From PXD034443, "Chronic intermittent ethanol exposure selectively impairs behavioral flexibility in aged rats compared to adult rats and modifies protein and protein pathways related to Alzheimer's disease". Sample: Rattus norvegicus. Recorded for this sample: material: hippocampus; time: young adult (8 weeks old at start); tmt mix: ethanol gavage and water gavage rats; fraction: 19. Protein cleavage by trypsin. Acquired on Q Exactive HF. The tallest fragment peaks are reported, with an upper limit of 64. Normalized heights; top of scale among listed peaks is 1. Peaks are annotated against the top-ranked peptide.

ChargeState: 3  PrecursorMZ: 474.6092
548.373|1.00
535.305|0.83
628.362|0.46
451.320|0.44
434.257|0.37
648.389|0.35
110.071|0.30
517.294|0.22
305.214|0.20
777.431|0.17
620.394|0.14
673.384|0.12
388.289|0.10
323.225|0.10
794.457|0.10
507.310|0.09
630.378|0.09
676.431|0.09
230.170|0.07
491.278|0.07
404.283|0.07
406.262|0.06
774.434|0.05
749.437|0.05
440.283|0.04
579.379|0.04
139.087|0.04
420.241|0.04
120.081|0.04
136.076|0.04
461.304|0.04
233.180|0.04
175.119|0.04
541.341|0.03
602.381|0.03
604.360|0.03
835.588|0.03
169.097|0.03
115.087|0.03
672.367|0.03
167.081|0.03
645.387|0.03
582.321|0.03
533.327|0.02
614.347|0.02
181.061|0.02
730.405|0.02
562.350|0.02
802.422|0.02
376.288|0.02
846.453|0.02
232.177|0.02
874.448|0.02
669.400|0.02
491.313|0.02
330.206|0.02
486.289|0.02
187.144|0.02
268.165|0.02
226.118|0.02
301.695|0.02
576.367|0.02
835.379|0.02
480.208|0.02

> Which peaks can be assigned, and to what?
| m/z | ion |
|---|---|
| 451.320 | y1+ +K(+304.21) |
| 548.373 | y2+ +P |
| 645.387 | y3+ +N(-17.03) |
| 774.434 | y4+ +E |
| 434.257 | b1+ +(+304.21)-E |
| 535.305 | b2+ +T |
| 648.389 | b3+ +L |
| 777.431 | b4+ +E |
| 874.448 | b5+ +N(-17.03) |
| 628.362 | y3-NH3+ |
| 517.294 | b2-H2O+ |
| 630.378 | b3-H2O+ |
| 406.262 | a1+ |
| 507.310 | a2+ |
| 620.394 | a3+ |
| 749.437 | a4+ |
| 846.453 | a5+ |
| 305.214 | tag ion |

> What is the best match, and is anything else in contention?
(+304.21)-ETLEN(-17.03)PK(+304.21)
Estimated confidence: 0.90

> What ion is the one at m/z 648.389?
It is b3+ at m/z 648.389: the first 3 residues (ETL), charge 1+.

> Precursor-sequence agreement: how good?
The error is -0.1 ppm, given a calculated m/z of 474.6092.

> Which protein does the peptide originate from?
Cadherin-13 (Cdh13, F1M7X3), residues 350 to 356.